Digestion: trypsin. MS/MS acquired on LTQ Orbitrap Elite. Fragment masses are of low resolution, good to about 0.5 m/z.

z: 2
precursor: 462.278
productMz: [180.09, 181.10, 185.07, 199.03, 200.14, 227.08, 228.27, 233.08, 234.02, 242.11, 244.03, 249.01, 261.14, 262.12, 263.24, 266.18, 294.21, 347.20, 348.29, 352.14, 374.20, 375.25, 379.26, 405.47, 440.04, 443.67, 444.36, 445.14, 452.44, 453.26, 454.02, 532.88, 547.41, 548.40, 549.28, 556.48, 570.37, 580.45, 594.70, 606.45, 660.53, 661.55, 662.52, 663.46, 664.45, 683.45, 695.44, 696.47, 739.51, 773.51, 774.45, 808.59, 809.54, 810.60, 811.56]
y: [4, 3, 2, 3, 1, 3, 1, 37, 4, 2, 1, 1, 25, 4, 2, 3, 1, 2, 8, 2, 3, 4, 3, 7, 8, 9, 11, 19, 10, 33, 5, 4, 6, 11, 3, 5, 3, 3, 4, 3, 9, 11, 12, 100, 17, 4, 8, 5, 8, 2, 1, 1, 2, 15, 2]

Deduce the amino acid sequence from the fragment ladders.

The precursor at m/z 462.278, charge 2+, has a neutral mass of 922.541 Da.

Reading from the C-terminal end, the y series starts at water plus a proton (19.018):
y 266.18: +247.16 = a gap of unknown composition
y 379.26: +113.08 = L/I
y 606.45: +227.19 = a gap that may be A + R, or K/Q + V, or L/I + N (this step gives no order)
y 663.46: +57.01 = G
y 810.60: +147.14 = F
The gap from the last y ion to the whole peptide (MH+) is 112.95, which corresponds to L/I

b series, read from the N-terminus, starting from a proton (1.007):
b2 261.14: +260.13 = a gap that may be E + M, or F + L/I, or L/I + M(+15.99), or P + Y (this step gives no order)
b 773.51: +512.37 = a gap of unknown composition
The gap from the last b ion to the whole peptide (MH+, less water) is 132.03, which corresponds to a gap of unknown composition

Between the cleavages of b 773.51 and y 266.18, by the precursor mass: 115.13 = D

Result: LFG<gap 227.19>LD<gap 132.03>, incomplete where a mass is shown. Any L could be I.

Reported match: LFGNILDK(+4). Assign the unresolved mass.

The gap of 227.19 is NI, calculated 227.127.
The gap of 132.03 is K(+4), calculated 132.120.
Calculated mass 922.543 Da; observed 922.541 Da.

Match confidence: very high
Marked peaks: {"y6": 663.46, "a2": 233.08, "prec-18(2+)": 453.26, "b2": 261.14, "y6 13C": 664.45, "y7": 810.60, "y5": 606.45, "y2": 266.18, "y3": 379.26, "y7 13C": 811.56, "b7": 773.51, "b7 13C": 774.45}